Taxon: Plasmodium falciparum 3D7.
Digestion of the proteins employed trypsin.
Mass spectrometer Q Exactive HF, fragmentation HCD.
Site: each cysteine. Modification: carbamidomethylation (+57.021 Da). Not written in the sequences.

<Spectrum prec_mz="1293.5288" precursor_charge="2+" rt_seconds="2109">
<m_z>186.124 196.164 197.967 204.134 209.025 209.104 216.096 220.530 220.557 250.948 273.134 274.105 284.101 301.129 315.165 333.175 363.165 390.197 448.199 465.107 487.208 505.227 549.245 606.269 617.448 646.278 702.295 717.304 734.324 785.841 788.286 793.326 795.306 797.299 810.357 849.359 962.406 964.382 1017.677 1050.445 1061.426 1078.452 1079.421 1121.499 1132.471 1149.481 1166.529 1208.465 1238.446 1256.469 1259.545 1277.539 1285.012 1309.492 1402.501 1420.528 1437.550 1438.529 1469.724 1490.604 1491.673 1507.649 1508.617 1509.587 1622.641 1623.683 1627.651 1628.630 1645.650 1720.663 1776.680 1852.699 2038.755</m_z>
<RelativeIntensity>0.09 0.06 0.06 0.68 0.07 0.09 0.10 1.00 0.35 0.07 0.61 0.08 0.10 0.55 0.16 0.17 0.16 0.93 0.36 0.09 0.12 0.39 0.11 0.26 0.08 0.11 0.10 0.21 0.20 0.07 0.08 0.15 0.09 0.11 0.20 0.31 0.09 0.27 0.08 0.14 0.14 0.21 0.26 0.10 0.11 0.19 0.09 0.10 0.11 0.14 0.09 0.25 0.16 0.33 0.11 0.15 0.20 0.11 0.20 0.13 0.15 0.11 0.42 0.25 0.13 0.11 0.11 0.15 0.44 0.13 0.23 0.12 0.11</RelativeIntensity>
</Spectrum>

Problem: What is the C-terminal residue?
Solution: It is lysine (K).

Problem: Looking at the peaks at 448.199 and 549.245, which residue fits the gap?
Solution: Observed difference: 101.046. Matching residue: threonine (T). Residue mass: 101.048.

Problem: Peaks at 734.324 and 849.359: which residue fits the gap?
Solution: The gap is 115.035, which matches aspartate (D), residue mass 115.027.

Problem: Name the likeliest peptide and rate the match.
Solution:
  NWFTNFMHAQTEDDDQTDGEGK: firm

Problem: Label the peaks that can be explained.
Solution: {"y2-H2O": 186.124, "y2": 204.134, "internal-HA": 209.104, "internal-TN": 216.096, "a2": 273.134, "b2-NH3": 284.101, "b2": 301.129, "y3-H2O": 315.165, "y3": 333.175, "internal-FTN": 363.165, "y4": 390.197, "b3": 448.199, "y5-H2O": 487.208, "y5": 505.227, "b4": 549.245, "y6": 606.269, "y7-NH3": 717.304, "y7": 734.324, "b6-NH3": 793.326, "b6": 810.357, "y8": 849.359, "y17^2+": 962.406, "y9": 964.382, "b8-NH3": 1061.426, "b8": 1078.452, "y10": 1079.421, "a9": 1121.499, "b9-NH3": 1132.471, "b9": 1149.481, "y11": 1208.465, "b10-H2O": 1259.545, "b10": 1277.539, "prec-NH3^2+": 1285.012, "y12": 1309.492, "y13-NH3": 1420.528, "y13": 1437.550, "b12-NH3": 1490.604, "b12": 1507.649, "y14": 1508.617, "b13": 1622.641, "y15-H2O": 1627.651, "y15-NH3": 1628.630, "y15": 1645.650, "b14-NH3": 1720.663, "y16": 1776.680, "b15": 1852.699}

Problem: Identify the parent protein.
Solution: Membrane associated histidine-rich protein 1 (PF3D7_1370300, C0H5L9), residues 57 to 78.